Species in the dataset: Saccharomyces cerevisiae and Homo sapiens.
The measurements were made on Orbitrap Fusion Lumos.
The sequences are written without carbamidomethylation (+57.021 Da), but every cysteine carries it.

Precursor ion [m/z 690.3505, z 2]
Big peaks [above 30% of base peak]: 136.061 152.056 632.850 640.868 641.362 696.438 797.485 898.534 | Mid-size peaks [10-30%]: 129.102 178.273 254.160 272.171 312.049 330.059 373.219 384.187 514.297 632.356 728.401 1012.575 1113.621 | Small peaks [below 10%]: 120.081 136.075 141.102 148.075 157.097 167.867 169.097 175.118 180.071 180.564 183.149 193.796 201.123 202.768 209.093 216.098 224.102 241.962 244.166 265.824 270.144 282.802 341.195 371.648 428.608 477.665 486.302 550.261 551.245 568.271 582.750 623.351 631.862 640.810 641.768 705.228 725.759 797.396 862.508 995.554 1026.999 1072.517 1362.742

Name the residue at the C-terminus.
Arginine, written R.

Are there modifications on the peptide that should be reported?
Yes, modified as follows: phosphorylation on S1.

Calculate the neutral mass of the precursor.
Neutral mass = 2 × (m/z − 1.00728) = 1378.686 Da.

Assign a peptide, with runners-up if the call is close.
S(+79.97)VTNTTPLLTPR
Probability: 98%
Other contenders: none in contention

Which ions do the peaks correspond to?
169.10 b2-H3PO4+, 175.12 y1+, 201.12 internal-VT, 216.10 internal-TN, 254.16 y2-H2O+, 270.14 b3-H3PO4+, 272.17 y2+, 373.22 y3+, 384.19 b4-H3PO4+, 486.30 y4+, 641.36 prec-H3PO4++, 696.44 y6+, 797.49 y7+, 898.53 y8+, 995.55 y9-NH3+, 1012.58 y9+, 1113.62 y10+